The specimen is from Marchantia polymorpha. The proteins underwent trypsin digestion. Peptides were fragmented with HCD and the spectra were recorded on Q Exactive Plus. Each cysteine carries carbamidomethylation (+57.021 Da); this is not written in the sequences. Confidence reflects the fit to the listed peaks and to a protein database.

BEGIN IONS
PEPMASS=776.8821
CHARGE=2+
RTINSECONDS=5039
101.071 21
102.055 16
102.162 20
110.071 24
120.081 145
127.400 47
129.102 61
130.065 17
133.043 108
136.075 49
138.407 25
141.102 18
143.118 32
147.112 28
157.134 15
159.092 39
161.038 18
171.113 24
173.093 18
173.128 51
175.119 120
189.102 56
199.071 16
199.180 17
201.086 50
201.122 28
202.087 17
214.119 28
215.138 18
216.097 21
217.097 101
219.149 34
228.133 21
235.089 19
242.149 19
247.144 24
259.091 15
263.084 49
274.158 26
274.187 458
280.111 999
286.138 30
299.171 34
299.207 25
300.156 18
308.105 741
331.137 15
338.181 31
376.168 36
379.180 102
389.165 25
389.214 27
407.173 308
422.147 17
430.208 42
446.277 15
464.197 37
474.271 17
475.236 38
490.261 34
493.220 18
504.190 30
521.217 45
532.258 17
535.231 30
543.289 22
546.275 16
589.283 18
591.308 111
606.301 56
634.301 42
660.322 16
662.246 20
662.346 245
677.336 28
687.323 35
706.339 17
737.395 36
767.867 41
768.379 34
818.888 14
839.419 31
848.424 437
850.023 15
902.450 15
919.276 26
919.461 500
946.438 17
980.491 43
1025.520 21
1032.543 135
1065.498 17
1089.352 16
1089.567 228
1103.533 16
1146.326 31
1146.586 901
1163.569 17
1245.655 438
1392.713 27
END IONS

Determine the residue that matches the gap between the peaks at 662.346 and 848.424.
Gap of 186.078 observed, consistent with residue mass 186.079 for tryptophan (W).

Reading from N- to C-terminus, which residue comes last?
Arginine (R)

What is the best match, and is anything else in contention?
  CFVGGLAWATTDVR, confident

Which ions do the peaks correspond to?
y1	175.119
y2	274.187
y3	389.214
y4	490.261
y5	591.308
y6	662.346
y7	848.424
y8	919.461
y9	1032.543
y10	1089.567
y11	1146.586
y12	1245.655
y13	1392.713
b2	308.105
b3	407.173
b4	464.197
b5	521.217
b6	634.301
b3-H2O	389.165
b7-H2O	687.323
a1	133.043
a2	280.111
a3	379.180
a5	493.220
a6	606.301
internal GL-CO	143.118
internal GL	171.113
internal AT	173.093
internal VGG	214.119
internal FV-CO	219.149
internal GGL	228.133
internal GLA	242.149
internal FV	247.144
internal GGLA	299.171
internal AWAT	430.208
immonium F	120.081
immonium W	159.092

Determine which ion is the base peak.
m/z 280.111 is due to a2, that is, the first 2 residues (CF), charge 1+, minus CO.

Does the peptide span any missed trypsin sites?
None were missed.

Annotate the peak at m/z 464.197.
The peak at m/z 464.197 is the ion b4, which here means the first 4 residues (CFVG), charge 1+.

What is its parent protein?
RRM domain-containing protein (AXG93_2227s1080, A0A176W0Y2), residues 83 to 96 (not unique: other genes encoding it, 1).